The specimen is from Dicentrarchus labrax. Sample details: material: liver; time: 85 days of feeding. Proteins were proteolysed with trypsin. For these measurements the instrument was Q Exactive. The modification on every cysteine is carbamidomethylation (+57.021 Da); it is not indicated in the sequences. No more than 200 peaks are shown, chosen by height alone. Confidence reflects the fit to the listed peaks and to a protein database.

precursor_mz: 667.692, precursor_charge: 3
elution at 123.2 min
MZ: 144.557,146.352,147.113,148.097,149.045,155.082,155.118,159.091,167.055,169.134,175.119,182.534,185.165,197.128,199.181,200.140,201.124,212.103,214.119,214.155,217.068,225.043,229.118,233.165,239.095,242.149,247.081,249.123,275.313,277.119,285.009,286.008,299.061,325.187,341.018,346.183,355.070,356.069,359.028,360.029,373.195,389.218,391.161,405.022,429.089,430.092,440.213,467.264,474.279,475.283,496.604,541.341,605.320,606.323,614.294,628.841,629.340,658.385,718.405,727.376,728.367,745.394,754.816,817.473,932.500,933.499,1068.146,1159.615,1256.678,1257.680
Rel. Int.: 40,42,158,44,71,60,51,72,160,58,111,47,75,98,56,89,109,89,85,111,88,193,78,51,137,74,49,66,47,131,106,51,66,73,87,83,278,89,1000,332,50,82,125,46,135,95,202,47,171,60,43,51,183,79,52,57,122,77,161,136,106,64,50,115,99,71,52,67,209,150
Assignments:
y1	147.113
y5	474.279
y6	605.320
y7	718.405
y8	817.473
y9	932.500
y12	1256.678
y12²⁺	628.841
b2	242.149
b3	389.218
b6	745.394
b5-H2O	614.294
b6-H2O	727.376
b6-NH3	728.367
a2	214.155
NIP internal	325.187
FEN internal	391.161
PNID internal	440.213
y5+i	475.283
y6+i	606.323
y9+i	933.499
y12+i	1257.680
Peptide: QLFENIPNIDVIMGGGRK - secure, 99%
Modifications: none; Elemental formula: C88H145N25O26S; Bond coverage: 9 of 17; Observed mass: 2000.054 Da